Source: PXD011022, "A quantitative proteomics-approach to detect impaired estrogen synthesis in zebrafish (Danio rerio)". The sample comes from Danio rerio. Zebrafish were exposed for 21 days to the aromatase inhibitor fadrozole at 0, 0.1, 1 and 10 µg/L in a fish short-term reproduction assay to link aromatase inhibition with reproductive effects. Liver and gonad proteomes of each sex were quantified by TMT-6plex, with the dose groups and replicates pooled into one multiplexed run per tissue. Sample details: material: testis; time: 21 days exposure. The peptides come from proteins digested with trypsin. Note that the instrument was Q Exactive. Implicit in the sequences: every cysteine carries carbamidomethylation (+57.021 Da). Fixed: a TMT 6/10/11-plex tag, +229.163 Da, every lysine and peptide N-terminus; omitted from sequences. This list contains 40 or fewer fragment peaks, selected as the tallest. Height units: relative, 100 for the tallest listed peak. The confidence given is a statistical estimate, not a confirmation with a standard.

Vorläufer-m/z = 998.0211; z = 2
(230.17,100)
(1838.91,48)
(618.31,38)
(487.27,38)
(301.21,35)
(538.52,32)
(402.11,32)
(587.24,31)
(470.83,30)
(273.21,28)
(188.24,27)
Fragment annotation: 301.21: b1, 487.27: b3, 618.31: b4, 273.21: a1, 230.17: whole tag
Peptide candidates:
#1 AGEMVETLTVGGTTMIR, 0.60